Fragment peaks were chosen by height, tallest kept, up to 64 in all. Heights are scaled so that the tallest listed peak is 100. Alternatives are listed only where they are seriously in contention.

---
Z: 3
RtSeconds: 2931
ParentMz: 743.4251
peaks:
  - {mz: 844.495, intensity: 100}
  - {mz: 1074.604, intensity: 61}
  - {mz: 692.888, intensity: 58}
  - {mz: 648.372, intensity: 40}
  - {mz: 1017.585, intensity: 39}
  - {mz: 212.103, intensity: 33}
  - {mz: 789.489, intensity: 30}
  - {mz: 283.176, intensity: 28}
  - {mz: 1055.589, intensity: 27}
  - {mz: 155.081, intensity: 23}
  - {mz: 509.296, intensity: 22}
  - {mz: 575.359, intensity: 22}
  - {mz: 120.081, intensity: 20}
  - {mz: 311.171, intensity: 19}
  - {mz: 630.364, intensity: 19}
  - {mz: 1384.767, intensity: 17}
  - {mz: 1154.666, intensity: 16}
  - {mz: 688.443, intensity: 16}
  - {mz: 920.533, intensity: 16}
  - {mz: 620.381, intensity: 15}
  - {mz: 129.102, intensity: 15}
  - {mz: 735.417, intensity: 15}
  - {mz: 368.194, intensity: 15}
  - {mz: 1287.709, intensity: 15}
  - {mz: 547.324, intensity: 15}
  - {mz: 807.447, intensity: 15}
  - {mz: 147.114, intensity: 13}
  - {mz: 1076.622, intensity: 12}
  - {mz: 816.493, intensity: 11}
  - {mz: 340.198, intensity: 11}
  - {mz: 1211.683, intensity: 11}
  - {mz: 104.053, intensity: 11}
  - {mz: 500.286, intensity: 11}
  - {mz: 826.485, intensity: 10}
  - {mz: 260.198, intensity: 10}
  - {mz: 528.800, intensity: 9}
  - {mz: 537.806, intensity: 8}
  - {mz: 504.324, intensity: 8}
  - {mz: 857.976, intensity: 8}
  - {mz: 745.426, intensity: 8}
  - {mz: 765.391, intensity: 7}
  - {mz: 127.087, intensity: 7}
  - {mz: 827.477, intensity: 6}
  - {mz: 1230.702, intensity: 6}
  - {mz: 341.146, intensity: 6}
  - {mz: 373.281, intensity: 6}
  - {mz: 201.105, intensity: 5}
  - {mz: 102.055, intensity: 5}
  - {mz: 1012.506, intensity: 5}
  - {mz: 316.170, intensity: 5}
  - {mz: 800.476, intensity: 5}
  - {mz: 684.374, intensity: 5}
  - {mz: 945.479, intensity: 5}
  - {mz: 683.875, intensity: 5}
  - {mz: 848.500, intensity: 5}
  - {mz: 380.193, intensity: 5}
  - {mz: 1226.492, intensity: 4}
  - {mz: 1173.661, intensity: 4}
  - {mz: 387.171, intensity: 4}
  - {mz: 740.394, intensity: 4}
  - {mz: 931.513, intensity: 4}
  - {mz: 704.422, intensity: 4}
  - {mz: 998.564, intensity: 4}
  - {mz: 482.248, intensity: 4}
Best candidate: KASFITPVPGGVGPMTIAMLLK
Probability: 99%
Modified residues: none; Share of listed intensity explained: 81%; Neutral mass: 2227.253 Da
Interpreted peaks:
147.114 y1+
260.198 y2+
373.281 y3+
504.324 y4+
575.359 y5+
688.443 y6+
789.489 y7+
920.533 y8+
1017.585 y9+
509.296 y9++
1074.604 y10+
537.806 y10++
1230.702 y12+
1287.709 y13+
1384.767 y14+
692.888 y14++
547.324 b5+
648.372 b6+
745.426 b7+
844.495 b8+
998.564 b10+
1055.589 b11+
1154.666 b12+
1211.683 b13+
129.102 y1-H2O+
500.286 y9-H2O++
528.800 y10-H2O++
684.374 y14-NH3++
630.364 b6-H2O+
826.485 b8-H2O+
620.381 a6+
127.087 internal PG-CO
155.081 internal PG
212.103 internal PGG
311.171 internal VPGG
316.170 internal IAM
368.194 internal PGGVG
387.171 internal GPMT
104.053 immonium M
120.081 immonium F

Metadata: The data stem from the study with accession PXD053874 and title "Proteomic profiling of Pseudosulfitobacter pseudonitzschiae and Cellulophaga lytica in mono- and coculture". The study's record names Cellulophaga lytica and Pseudosulfitobacter pseudonitzschiae. Conditions of this sample: material: cells from agar colonies; medium: RMAR agar (1.2% agar). enzyme=trypsin. Run on Orbitrap Exploris 480, fragmented with HCD.